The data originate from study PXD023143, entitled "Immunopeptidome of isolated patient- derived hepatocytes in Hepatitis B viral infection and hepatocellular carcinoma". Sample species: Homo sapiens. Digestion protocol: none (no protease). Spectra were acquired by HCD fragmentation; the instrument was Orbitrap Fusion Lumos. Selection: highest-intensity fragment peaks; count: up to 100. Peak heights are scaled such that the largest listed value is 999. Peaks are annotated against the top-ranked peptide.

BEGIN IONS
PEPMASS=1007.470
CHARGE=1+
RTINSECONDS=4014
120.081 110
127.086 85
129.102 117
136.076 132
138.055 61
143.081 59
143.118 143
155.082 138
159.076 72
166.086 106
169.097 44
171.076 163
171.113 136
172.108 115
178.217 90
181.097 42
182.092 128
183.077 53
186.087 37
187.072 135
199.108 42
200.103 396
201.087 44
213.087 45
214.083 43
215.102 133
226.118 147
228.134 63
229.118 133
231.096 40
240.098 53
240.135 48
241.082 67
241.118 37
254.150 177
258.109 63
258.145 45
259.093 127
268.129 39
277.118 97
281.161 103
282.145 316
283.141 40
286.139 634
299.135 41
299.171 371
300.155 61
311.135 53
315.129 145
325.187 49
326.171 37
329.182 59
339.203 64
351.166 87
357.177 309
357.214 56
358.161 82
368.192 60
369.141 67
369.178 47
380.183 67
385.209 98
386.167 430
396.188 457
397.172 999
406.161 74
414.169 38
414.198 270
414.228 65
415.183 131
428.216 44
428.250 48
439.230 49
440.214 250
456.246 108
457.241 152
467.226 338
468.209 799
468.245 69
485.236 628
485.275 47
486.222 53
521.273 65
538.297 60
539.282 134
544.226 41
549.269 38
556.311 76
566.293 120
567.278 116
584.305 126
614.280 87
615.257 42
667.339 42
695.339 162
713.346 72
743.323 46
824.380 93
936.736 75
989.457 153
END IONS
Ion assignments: 166.09 y1 +F, 200.10 b2 +QA, 299.17 b3 +V, 414.20 b4 +D, 485.24 b5 +A, 584.31 b6 +V, 713.35 b7 +E, 277.12 y2-H2O, 406.16 y3-H2O, 396.19 b4-H2O, 397.17 b4-NH3, 467.23 b5-H2O, 468.21 b5-NH3, 566.29 b6-H2O, 567.28 b6-NH3, 695.34 b7-H2O, 824.38 b8-H2O, 172.11 a2, 457.24 a5, 556.31 a6, 989.46 prec-H2O, 143.12 internal AV-CO, 159.08 internal DA-CO, 171.11 internal AV, 187.07 internal DA, 215.10 internal VD, 229.12 internal VE, 231.10 internal EE-CO, 241.08 internal EE-H2O, 259.09 internal EE, 282.15 internal AVE-H2O, 286.14 internal AVD, 300.16 internal AVE, 357.18 internal AVDA, 358.16 internal VEE, 385.21 internal VDAV, 415.18 internal DAVE, 120.08 imm(F)
Ranked matches:
#1 QAVDAVEEF (high)
Theoretical neutral mass: 1006.4607 Da; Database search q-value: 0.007; Taxon: Homo sapiens; Residues the ladder does not order: Q1-A2